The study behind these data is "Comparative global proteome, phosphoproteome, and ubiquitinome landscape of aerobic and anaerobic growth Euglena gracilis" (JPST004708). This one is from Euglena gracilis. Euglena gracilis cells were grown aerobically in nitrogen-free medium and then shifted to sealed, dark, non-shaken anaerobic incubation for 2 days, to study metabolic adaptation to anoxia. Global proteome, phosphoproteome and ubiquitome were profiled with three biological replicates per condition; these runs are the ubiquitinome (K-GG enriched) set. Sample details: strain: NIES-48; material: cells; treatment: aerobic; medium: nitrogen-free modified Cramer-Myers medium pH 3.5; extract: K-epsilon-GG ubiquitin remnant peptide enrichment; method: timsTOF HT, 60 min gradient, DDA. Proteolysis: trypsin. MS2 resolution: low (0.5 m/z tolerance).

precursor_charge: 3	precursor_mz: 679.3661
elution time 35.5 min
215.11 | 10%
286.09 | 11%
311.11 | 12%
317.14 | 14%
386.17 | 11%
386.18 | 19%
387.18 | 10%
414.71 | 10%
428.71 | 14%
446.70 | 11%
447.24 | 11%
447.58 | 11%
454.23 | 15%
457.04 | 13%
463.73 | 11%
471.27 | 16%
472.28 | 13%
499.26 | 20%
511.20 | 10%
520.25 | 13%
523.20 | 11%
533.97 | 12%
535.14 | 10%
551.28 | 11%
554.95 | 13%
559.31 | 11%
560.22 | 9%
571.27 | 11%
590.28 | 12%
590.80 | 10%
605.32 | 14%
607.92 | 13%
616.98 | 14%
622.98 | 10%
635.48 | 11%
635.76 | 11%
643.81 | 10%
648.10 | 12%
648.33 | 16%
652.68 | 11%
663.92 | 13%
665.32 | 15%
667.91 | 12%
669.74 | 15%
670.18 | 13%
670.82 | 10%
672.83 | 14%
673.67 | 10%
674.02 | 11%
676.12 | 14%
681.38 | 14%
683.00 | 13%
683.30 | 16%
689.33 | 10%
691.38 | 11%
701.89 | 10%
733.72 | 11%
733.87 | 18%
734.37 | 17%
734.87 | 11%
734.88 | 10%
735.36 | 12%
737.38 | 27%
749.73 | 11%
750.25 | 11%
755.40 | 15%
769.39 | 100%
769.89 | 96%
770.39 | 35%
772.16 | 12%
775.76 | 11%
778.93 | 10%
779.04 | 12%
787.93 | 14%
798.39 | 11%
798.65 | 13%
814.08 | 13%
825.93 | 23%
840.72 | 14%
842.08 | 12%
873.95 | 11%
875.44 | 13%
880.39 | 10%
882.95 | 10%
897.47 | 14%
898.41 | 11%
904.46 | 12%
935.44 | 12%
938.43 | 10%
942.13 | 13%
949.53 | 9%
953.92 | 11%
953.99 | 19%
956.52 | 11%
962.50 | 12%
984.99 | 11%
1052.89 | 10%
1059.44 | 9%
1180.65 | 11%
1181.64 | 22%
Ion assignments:
755.40,y6
1180.65,y11
590.80,y11++
769.39,y15++
825.93,y16++
882.95,y17++
386.18,b4
499.26,b5
733.87,y14++ or b16++
Ranking:
* LGTNIASAQGPTGLGKYLM(+15.99)K [90%]
Mods: oxidation on M19; Elemental formula: C89H150N24O28S; Theoretical neutral mass: 2035.0772 Da; Precursor error: -0.4 ppm; Share of listed intensity explained: 16%; Bonds covered: 5 of 19; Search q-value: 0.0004